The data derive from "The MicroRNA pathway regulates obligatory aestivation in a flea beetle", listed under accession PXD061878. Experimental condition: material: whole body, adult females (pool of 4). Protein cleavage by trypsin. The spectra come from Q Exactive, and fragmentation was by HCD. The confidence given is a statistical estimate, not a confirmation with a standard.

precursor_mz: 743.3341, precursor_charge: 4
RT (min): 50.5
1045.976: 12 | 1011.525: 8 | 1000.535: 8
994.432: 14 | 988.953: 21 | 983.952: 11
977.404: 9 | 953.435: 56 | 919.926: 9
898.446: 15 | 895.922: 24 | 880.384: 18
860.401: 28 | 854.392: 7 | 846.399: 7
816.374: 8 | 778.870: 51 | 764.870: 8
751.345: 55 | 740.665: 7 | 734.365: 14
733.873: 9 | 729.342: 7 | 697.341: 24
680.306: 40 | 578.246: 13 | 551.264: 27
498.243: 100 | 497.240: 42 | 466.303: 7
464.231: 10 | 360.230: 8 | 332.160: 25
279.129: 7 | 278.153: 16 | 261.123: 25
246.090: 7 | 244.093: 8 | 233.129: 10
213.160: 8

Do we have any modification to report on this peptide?
No, nothing to report.

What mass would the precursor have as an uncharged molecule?
The expression (m/z − 1.00728) × 4 evaluates to 2969.307 Da.

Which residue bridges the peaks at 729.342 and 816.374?
The gap amounts to 87.032; the matching residue is serine (S) at residue mass 87.032.

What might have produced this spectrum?
* KQDLEDSLQAHQYYADANEAESWMK | near certain, 99%

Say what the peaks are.
b16++ (953.44) | y6 (751.35) | b13++ (778.87) | y5 (680.31) | b14++ (860.40) | y4 (551.26) | y2-NH3 (261.12) | b12++ (697.34) | b15++ (895.92) | b17++ (988.95) | y7 (880.38) | y2 (278.15) | y8 (994.43) | b18++ (1045.98) | y3 (464.23) | y8-NH3 (977.40) | b7 (816.37) | QD internal (244.09) | b6 (729.34) | b19+++ (740.67)

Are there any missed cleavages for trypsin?
1 missed, following K1.

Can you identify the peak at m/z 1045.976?
At m/z 1045.976: b18++, corresponding to the first 18 residues (KQDLEDSLQAHQYYADAN), charge 2+.

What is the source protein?
Spectrin alpha chain (PSYICH_LOCUS6512, A0A9P0G8J2), residues 887 to 911.

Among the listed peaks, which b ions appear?
b6, b7, b12, b13, b14, b15, b16, b17, b18 and b19.